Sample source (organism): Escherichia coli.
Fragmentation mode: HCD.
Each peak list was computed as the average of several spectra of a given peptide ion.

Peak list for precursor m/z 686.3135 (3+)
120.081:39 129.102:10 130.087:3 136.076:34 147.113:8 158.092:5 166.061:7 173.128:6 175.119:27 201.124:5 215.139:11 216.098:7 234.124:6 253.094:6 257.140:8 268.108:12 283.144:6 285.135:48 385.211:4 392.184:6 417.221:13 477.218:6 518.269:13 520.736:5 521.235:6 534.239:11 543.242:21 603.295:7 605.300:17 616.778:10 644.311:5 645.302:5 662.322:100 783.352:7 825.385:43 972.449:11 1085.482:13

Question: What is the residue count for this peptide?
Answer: Residues: 18.

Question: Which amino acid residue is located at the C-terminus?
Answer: Arginine (R).

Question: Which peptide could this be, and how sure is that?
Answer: FHVFHDSTNFYGSTGNAR (very strong)

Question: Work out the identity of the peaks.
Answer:
m/z 662.322: y7
m/z 285.135: b2
m/z 825.385: y8
m/z 120.081: imm F
m/z 136.076: imm Y
m/z 175.119: y1
m/z 543.242: b9^2+
m/z 605.300: y6
m/z 518.269: y5
m/z 1085.482: b9
m/z 417.221: y4
m/z 534.239: b9-H2O^2+
m/z 972.449: y9
m/z 616.778: b10^2+
m/z 257.140: a2
m/z 783.352: b6
m/z 216.098: int TN
m/z 477.218: b8-H2O^2+
m/z 392.184: b6^2+
m/z 253.094: int HD
m/z 644.311: y7-H2O
m/z 158.092: y1-NH3
m/z 645.302: y7-NH3

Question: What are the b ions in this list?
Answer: b2, b6, b9 and b10.

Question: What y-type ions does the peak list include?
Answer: y1, y4, y5, y6, y7, y8 and y9.

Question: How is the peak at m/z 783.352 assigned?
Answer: The peak at m/z 783.352 is assigned to b6, which represents the first 6 residues (FHVFHD), charge 1+.

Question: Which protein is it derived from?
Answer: Putative lipoprotein AcfD homolog (yghJ, P0CK95), residues 469 to 486.